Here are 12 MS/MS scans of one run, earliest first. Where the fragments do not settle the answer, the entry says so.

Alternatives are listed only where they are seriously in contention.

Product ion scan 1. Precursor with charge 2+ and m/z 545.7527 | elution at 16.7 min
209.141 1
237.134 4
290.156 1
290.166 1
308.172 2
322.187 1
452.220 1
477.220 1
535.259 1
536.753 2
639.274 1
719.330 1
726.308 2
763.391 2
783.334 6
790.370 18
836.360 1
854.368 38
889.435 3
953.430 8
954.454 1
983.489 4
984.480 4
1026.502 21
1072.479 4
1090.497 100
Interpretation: HVAGSTTM(ox)DR (confidence 99%)
Mods: oxidation on M8
Molecular formula: C42H71N15O17S
Calculated mass: 1089.4873 Da
Precursor error: +3.2 ppm
Observed mass: 1089.491 Da
Assignments:
209.141 1 a2+
237.134 4 b2+
290.156 1 b3-H2O+
290.166 1 unknown
308.172 2 b3+
322.187 1 unknown
452.220 1 b5+
477.220 1 y9++
535.259 1 b6-H2O+
536.753 2 precursor-H2O++
639.274 1 y5+
719.330 1 y7-CH4SO+
726.308 2 y6+
763.391 2 unknown
783.334 6 y7+
790.370 18 y8-CH4SO+
836.360 1 y8-H2O+
854.368 38 y8+
889.435 3 y9-CH4SO+
953.430 8 y9+
954.454 1 unknown
983.489 4 unknown
984.480 4 unknown
1026.502 21 unknown
1072.479 4 unknown
1090.497 100 precursor+

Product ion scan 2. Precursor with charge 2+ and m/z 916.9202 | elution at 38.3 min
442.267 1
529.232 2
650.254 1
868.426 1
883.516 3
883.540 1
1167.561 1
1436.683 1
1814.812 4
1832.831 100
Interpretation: (pyro)-QQNQGQPAMAGHAPMQR (confidence 60%) / anything else (confidence 40%)
Observed mass: 1831.826 Da
Assignments:
442.267 1 unknown
529.232 2 unknown
650.254 1 b6-NH3+
868.426 1 unknown
883.516 3 unknown
883.540 1 unknown
1167.561 1 unknown
1436.683 1 unknown
1814.812 4 unknown
1832.831 100 precursor+

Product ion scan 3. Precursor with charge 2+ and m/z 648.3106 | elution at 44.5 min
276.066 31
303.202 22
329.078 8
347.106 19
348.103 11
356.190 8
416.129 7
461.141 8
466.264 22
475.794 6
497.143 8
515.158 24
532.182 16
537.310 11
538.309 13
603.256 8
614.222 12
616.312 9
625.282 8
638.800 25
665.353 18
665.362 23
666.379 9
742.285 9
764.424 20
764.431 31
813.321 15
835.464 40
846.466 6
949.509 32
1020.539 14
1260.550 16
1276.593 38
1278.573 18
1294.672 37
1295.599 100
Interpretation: C(cam)DANAVQAYVGK (confidence 99%)
Mods: carbamidomethylation on C1
Molecular formula: C54H86N16O19S
Calculated mass: 1294.5976 Da
Precursor error: +7.0 ppm
Observed mass: 1294.607 Da
Assignments:
276.066 31 b2+
303.202 22 y3+
329.078 8 unknown
347.106 19 b3+
348.103 11 unknown
356.190 8 int. ANAV
416.129 7 unknown
461.141 8 b4+
466.264 22 y4+
475.794 6 unknown
497.143 8 unknown
515.158 24 b5-NH3+
532.182 16 b5+
537.310 11 y5+
538.309 13 unknown
603.256 8 unknown
614.222 12 b6-NH3+
616.312 9 unknown
625.282 8 unknown
638.800 25 unknown
665.353 18 unknown
665.362 23 y6+
666.379 9 unknown
742.285 9 b7-NH3+
764.424 20 unknown
764.431 31 y7+
813.321 15 b8-NH3+
835.464 40 y8+
846.466 6 unknown
949.509 32 y9+
1020.539 14 y10+
1260.550 16 unknown
1276.593 38 unknown
1278.573 18 unknown
1294.672 37 unknown
1295.599 100 precursor+

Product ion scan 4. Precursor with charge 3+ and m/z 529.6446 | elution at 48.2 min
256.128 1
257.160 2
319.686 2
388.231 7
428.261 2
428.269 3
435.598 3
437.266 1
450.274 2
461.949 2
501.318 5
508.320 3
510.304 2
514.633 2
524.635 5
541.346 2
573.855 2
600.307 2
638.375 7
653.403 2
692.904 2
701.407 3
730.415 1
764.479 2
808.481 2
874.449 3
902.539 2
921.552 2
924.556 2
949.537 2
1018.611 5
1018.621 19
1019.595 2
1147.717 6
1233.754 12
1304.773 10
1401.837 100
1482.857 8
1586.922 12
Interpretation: NAPASKPLGIHIGGVR (confidence 99%)
Mods: none
Molecular formula: C70H119N23O19
Calculated mass: 1585.9053 Da
Precursor error: +4.2 ppm
Observed mass: 1585.912 Da
Assignments:
256.128 1 int. PAS
257.160 2 y2-NH3+
319.686 2 y6++
388.231 7 y4+
428.261 2 unknown
428.269 3 unknown
435.598 3 y13+++
437.266 1 unknown
450.274 2 unknown
461.949 2 unknown
501.318 5 y5+
508.320 3 unknown
510.304 2 unknown
514.633 2 unknown
524.635 5 unknown
541.346 2 unknown
573.855 2 y11++
600.307 2 unknown
638.375 7 y6+
653.403 2 unknown
692.904 2 y14-NH3++
701.407 3 y14++
730.415 1 unknown
764.479 2 unknown
808.481 2 y8+
874.449 3 unknown
902.539 2 unknown
921.552 2 y9+
924.556 2 unknown
949.537 2 b10+
1018.611 5 y10+
1018.621 19 unknown
1019.595 2 unknown
1147.717 6 unknown
1233.754 12 y12+
1304.773 10 y13+
1401.837 100 y14+
1482.857 8 unknown
1586.922 12 unknown

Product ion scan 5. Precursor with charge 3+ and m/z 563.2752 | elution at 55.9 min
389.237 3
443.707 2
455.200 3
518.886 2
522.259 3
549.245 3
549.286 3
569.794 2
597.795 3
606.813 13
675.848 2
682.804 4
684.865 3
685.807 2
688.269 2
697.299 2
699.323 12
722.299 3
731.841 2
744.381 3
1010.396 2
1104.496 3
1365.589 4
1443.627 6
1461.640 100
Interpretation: IIPHYM(ox)DYYSLEK (confidence 80%) / anything else (confidence 20%)
Observed mass: 1686.804 Da
Assignments:
389.237 3 y3+
443.707 2 b7++
455.200 3 unknown
518.886 2 unknown
522.259 3 unknown
549.245 3 unknown
549.286 3 unknown
569.794 2 unknown
597.795 3 unknown
606.813 13 unknown
675.848 2 unknown
682.804 4 y10++
684.865 3 unknown
685.807 2 unknown
688.269 2 unknown
697.299 2 unknown
699.323 12 unknown
722.299 3 unknown
731.841 2 unknown
744.381 3 unknown
1010.396 2 unknown
1104.496 3 unknown
1365.589 4 unknown
1443.627 6 y11-H2O+
1461.640 100 y11+

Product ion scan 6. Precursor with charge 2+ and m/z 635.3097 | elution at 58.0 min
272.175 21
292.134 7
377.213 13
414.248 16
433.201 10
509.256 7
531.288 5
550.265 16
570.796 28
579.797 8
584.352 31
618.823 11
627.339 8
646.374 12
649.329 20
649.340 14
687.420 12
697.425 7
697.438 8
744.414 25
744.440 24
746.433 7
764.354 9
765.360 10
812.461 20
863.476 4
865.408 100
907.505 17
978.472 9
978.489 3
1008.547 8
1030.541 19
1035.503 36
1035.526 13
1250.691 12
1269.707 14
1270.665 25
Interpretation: AYGITDVYDPR (confidence 99%)
Mods: none
Molecular formula: C57H84N14O19
Calculated mass: 1268.6037 Da
Precursor error: +0.9 ppm
Protein: Internal (Core) protein (A0A6M4B765)
Residues: 538-548
Observed mass: 1268.605 Da
Assignments:
272.175 21 y2+
292.134 7 b3+
377.213 13 unknown
414.248 16 unknown
433.201 10 y7++
509.256 7 y9-H2O++
531.288 5 unknown
550.265 16 y4+
570.796 28 unknown
579.797 8 unknown
584.352 31 unknown
618.823 11 unknown
627.339 8 unknown
646.374 12 unknown
649.329 20 y5+
649.340 14 unknown
687.420 12 unknown
697.425 7 unknown
697.438 8 unknown
744.414 25 unknown
744.440 24 unknown
746.433 7 unknown
764.354 9 y6+
765.360 10 unknown
812.461 20 unknown
863.476 4 unknown
865.408 100 y7+
907.505 17 unknown
978.472 9 unknown
978.489 3 y8+
1008.547 8 unknown
1030.541 19 unknown
1035.503 36 y9+
1035.526 13 unknown
1250.691 12 unknown
1269.707 14 unknown
1270.665 25 unknown

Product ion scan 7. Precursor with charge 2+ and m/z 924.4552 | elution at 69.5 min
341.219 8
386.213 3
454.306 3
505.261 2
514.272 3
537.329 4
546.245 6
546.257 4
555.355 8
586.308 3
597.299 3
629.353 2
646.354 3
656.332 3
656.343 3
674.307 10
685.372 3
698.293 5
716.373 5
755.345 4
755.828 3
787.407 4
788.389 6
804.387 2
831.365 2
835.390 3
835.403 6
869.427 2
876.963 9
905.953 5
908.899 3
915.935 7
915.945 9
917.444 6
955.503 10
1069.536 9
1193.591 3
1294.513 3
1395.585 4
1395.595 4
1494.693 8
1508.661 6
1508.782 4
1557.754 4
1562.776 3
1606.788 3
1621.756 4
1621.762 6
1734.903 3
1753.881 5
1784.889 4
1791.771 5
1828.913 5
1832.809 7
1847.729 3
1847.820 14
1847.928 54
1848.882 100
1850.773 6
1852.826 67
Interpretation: LNILTNGGMM(ox)LGAC(cam)PNR (confidence 50%) / LNILTNGGM(ox)MLGAC(cam)PNR (confidence 40%)
These differ only in where the modification sits.
Observed mass: 1846.896 Da
Assignments for the first candidate:
341.219 8 b3+
386.213 3 y3+
454.306 3 b4+
505.261 2 unknown
514.272 3 unknown
537.329 4 b5-H2O+
546.245 6 y4+
546.257 4 unknown
555.355 8 b5+
586.308 3 unknown
597.299 3 unknown
629.353 2 unknown
646.354 3 unknown
656.332 3 unknown
656.343 3 unknown
674.307 10 y6+
685.372 3 unknown
698.293 5 unknown
716.373 5 unknown
755.345 4 unknown
755.828 3 unknown
787.407 4 unknown
788.389 6 unknown
804.387 2 unknown
831.365 2 unknown
835.390 3 unknown
835.403 6 unknown
869.427 2 unknown
876.963 9 unknown
905.953 5 unknown
908.899 3 unknown
915.935 7 precursor-NH3++
915.945 9 unknown
917.444 6 unknown
955.503 10 unknown
1069.536 9 unknown
1193.591 3 unknown
1294.513 3 unknown
1395.585 4 unknown
1395.595 4 unknown
1494.693 8 unknown
1508.661 6 unknown
1508.782 4 unknown
1557.754 4 unknown
1562.776 3 unknown
1606.788 3 unknown
1621.756 4 unknown
1621.762 6 unknown
1734.903 3 unknown
1753.881 5 unknown
1784.889 4 unknown
1791.771 5 unknown
1828.913 5 unknown
1832.809 7 unknown
1847.729 3 unknown
1847.820 14 unknown
1847.928 54 unknown
1848.882 100 unknown
1850.773 6 unknown
1852.826 67 unknown

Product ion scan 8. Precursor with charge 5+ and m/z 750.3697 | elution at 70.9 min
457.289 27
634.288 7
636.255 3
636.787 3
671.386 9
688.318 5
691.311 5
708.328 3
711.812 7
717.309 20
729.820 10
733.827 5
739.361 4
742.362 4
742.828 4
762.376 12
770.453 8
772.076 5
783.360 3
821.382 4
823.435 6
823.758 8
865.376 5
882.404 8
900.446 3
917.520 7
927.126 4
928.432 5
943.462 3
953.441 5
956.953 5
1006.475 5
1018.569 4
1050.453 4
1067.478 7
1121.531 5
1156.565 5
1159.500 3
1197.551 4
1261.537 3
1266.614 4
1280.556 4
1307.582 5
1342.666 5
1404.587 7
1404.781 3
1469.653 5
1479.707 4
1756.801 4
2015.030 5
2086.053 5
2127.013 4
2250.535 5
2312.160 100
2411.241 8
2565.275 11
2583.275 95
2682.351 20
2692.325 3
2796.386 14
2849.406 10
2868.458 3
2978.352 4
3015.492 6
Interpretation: LGNEGYTFANVNGVPEAHDDDKTVSVTFVVDPGKR (confidence 90%)
Mods: none
Molecular formula: C164H251N45O56
Calculated mass: 3746.8176 Da
Precursor error: -1.5 ppm
Observed mass: 3746.812 Da
Assignments:
457.289 27 y4+
634.288 7 b6+
636.255 3 unknown
636.787 3 unknown
671.386 9 y6+
688.318 5 unknown
691.311 5 unknown
708.328 3 unknown
711.812 7 unknown
717.309 20 b7-H2O+
729.820 10 unknown
733.827 5 unknown
739.361 4 unknown
742.362 4 unknown
742.828 4 unknown
762.376 12 unknown
770.453 8 y7+
772.076 5 unknown
783.360 3 unknown
821.382 4 unknown
823.435 6 y23+++
823.758 8 unknown
865.376 5 b8-NH3+
882.404 8 b8+
900.446 3 unknown
917.520 7 y8+
927.126 4 unknown
928.432 5 unknown
943.462 3 unknown
953.441 5 b9+
956.953 5 unknown
1006.475 5 unknown
1018.569 4 y9+
1050.453 4 b10-NH3+
1067.478 7 b10+
1121.531 5 unknown
1156.565 5 y21++
1159.500 3 unknown
1197.551 4 unknown
1261.537 3 unknown
1266.614 4 unknown
1280.556 4 unknown
1307.582 5 b25-NH3++
1342.666 5 unknown
1404.587 7 unknown
1404.781 3 y13+
1469.653 5 unknown
1479.707 4 unknown
1756.801 4 unknown
2015.030 5 y18+
2086.053 5 y19+
2127.013 4 unknown
2250.535 5 unknown
2312.160 100 y21+
2411.241 8 y22+
2565.275 11 y24-NH3+
2583.275 95 unknown
2682.351 20 unknown
2692.325 3 unknown
2796.386 14 unknown
2849.406 10 y27-NH3+
2868.458 3 unknown
2978.352 4 b28+
3015.492 6 unknown

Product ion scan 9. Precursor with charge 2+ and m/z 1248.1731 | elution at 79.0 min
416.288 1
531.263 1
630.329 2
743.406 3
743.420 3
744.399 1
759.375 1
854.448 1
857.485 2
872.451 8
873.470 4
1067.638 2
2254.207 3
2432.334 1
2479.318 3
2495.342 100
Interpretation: LQASMVLEPQLM(ox)APIQQGQVIGK (confidence 90%)
Mods: oxidation on M12
Molecular formula: C109H187N29O33S2
Calculated mass: 2494.3288 Da
Precursor error: +1.2 ppm
Observed mass: 2494.332 Da
Assignments:
416.288 1 y4+
531.263 1 b5+
630.329 2 b6+
743.406 3 b7+
743.420 3 unknown
744.399 1 unknown
759.375 1 unknown
854.448 1 b8-H2O+
857.485 2 y8+
872.451 8 b8+
873.470 4 unknown
1067.638 2 y10+
2254.207 3 y21+
2432.334 1 unknown
2479.318 3 unknown
2495.342 100 precursor+

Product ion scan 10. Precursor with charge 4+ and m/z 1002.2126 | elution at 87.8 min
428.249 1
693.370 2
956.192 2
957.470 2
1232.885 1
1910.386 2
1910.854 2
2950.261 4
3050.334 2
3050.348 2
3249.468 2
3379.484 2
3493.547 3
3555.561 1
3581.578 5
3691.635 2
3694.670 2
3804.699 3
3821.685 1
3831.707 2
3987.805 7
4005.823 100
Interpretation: VSQISNEAFENDNHQFEFHPSFDMVVTYNQYIR (confidence 90%)
Mods: none
Molecular formula: C179H253N47O57S
Calculated mass: 4004.8064 Da
Precursor error: +3.7 ppm
Protein: Phage protein (A0A6M4B7G0)
Residues: 135-167
Observed mass: 4004.821 Da
Assignments:
428.249 1 b4+
693.370 2 y5+
956.192 2 unknown
957.470 2 y7+
1232.885 1 unknown
1910.386 2 y31++
1910.854 2 unknown
2950.261 4 b25+
3050.334 2 unknown
3050.348 2 unknown
3249.468 2 unknown
3379.484 2 unknown
3493.547 3 unknown
3555.561 1 b30+
3581.578 5 unknown
3691.635 2 y30+
3694.670 2 unknown
3804.699 3 unknown
3821.685 1 unknown
3831.707 2 b32+
3987.805 7 unknown
4005.823 100 precursor+

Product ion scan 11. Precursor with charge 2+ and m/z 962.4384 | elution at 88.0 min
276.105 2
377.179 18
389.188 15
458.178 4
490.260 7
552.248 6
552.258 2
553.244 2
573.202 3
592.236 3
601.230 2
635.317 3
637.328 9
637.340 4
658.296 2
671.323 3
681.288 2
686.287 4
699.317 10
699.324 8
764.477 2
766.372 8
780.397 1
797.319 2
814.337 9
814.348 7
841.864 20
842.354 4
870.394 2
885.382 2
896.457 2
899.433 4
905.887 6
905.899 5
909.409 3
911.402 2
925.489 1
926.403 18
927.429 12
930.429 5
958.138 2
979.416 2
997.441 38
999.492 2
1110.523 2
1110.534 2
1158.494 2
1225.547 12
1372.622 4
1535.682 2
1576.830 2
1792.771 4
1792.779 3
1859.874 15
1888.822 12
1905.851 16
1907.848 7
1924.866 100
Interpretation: LQM(ox)YFDIAC(cam)EFISDR (confidence 99%)
Mods: oxidation on M3 and carbamidomethylation on C9
Molecular formula: C85H126N20O27S2
Calculated mass: 1922.8543 Da
Precursor error: +4.1 ppm
Protein: Uncharacterized protein (A0A6M4BD11)
Residues: 27-41
Observed mass: 1922.862 Da
Assignments:
276.105 2 unknown
377.179 18 y3+
389.188 15 b3+
458.178 4 int. M(ox)YF
490.260 7 y4+
552.248 6 b4+
552.258 2 unknown
553.244 2 unknown
573.202 3 int. M(ox)YFD
592.236 3 unknown
601.230 2 unknown
635.317 3 b5-CH4SO+
637.328 9 y5+
637.340 4 unknown
658.296 2 unknown
671.323 3 a5+
681.288 2 unknown
686.287 4 unknown
699.317 10 b5+
699.324 8 unknown
764.477 2 unknown
766.372 8 y6+
780.397 1 unknown
797.319 2 b6-NH3+
814.337 9 unknown
814.348 7 b6+
841.864 20 y13++
842.354 4 unknown
870.394 2 unknown
885.382 2 unknown
896.457 2 unknown
899.433 4 a7+
905.887 6 y14++
905.899 5 unknown
909.409 3 b7-H2O+
911.402 2 unknown
925.489 1 unknown
926.403 18 y7+
927.429 12 b7+
930.429 5 precursor-CH4SO++
958.138 2 unknown
979.416 2 unknown
997.441 38 y8+
999.492 2 unknown
1110.523 2 y9+
1110.534 2 unknown
1158.494 2 b9+
1225.547 12 y10+
1372.622 4 y11+
1535.682 2 y12+
1576.830 2 unknown
1792.771 4 y14-H2O+
1792.779 3 unknown
1859.874 15 unknown
1888.822 12 unknown
1905.851 16 unknown
1907.848 7 unknown
1924.866 100 unknown

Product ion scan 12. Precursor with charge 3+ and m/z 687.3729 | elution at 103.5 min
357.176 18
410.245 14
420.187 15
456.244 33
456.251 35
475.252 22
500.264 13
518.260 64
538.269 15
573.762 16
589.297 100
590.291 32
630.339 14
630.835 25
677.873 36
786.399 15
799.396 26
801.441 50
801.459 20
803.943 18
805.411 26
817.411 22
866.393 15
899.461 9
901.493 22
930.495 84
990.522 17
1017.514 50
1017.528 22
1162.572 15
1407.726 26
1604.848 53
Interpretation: LDQVPTYLIDTLVAVEDR (confidence 90%)
Mods: none
Molecular formula: C92H150N22O31
Calculated mass: 2059.0837 Da
Precursor error: +6.4 ppm
Observed mass: 2059.097 Da
Assignments:
357.176 18 b3+
410.245 14 unknown
420.187 15 unknown
456.244 33 b4+
456.251 35 unknown
475.252 22 unknown
500.264 13 y9-H2O++
518.260 64 y4+
538.269 15 unknown
573.762 16 unknown
589.297 100 y5+
590.291 32 unknown
630.339 14 unknown
630.835 25 unknown
677.873 36 unknown
786.399 15 unknown
799.396 26 b7-H2O+
801.441 50 y7+
801.459 20 unknown
803.943 18 unknown
805.411 26 unknown
817.411 22 b7+
866.393 15 unknown
899.461 9 unknown
901.493 22 unknown
930.495 84 b8+
990.522 17 unknown
1017.514 50 unknown
1017.528 22 y9+
1162.572 15 unknown
1407.726 26 unknown
1604.848 53 y14+

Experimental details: Septimatrevirus and Pbunavirus phages were isolated and characterized for host range against carbapenem-resistant Pseudomonas aeruginosa, cytotoxicity and cocktail stability. Proteomics was used to characterize a purified phage preparation (virion proteins); a single run is deposited. The peptides come from proteins digested with trypsin. Run on timsTOF HT.